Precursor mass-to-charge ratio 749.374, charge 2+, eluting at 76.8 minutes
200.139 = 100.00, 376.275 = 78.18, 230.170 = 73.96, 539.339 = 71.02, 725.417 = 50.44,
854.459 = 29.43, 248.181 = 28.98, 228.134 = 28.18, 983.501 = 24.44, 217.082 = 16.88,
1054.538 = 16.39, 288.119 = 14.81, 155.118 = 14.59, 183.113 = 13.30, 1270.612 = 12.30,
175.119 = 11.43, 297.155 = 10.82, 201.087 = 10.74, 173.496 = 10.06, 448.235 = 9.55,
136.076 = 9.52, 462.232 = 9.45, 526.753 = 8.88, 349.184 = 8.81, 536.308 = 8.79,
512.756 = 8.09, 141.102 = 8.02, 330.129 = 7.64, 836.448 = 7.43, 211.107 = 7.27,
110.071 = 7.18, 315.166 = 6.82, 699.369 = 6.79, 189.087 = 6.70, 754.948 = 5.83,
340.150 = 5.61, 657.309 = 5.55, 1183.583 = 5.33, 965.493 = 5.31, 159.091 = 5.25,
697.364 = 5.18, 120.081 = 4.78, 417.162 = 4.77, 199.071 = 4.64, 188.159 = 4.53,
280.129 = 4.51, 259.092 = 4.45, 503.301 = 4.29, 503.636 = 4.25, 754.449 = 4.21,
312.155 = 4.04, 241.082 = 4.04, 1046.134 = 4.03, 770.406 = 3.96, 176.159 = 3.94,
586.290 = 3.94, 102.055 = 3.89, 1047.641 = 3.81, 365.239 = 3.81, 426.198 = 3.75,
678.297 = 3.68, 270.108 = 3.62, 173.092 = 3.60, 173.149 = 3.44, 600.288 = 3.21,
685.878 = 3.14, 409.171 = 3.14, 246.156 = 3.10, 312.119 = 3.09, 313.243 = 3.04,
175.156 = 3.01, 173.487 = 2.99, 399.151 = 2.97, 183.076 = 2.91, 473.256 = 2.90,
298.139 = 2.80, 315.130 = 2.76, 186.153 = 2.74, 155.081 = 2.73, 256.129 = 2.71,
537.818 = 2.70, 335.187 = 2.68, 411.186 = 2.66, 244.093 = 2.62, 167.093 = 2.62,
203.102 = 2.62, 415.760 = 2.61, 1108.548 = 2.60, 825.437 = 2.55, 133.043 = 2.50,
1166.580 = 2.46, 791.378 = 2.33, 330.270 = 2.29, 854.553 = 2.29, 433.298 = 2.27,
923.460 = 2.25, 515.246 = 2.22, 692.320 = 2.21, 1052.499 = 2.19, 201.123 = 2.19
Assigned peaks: y1 at 376.275, y2 at 539.339, y3 at 725.417, y4 at 854.459, y5 at 983.501, y6 at 1054.538, y7 at 1183.583, y8 at 1270.612, b2 at 228.134, b3 at 315.166, b5 at 515.246, y4-H2O at 836.448, y5-H2O at 965.493, b2-NH3 at 211.107, b3-H2O at 297.155, b3-NH3 at 298.139, b4-H2O at 426.198, a2 at 200.139, internal EA-CO at 173.092, internal EA-H2O at 183.076, internal IS-H2O at 183.113, internal SE-CO at 189.087, internal SE-H2O at 199.071, internal EA at 201.087, internal IS at 201.123, internal SE at 217.082, internal EE-H2O at 241.082, internal EE at 259.092, internal SEA-H2O at 270.108, internal SEA at 288.119, internal EAE-H2O at 312.119, internal EAE at 330.129, internal SEAE at 417.162, immonium E at 102.055, immonium Y at 136.076, immonium W at 159.091, cleaved tag at 230.170
Proposed sequence: NISEAEEWYK[TMT6plex]
Estimated confidence: 99%
PTMs: a TMT 6/10/11-plex tag on K10 | Explained intensity: 68% | Cleavages seen: 8 of 9 | Measured neutral mass: 1496.733 Da | Order taken from the database: N1-I2

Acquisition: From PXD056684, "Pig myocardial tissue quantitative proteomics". Sampled organism(s): Sus scrofa domesticus. Recorded for this sample: strain: Large White; material: myocardial tissue. Digestion protease: trypsin. Fragmentation was carried out by HCD, with Orbitrap Fusion as the instrument.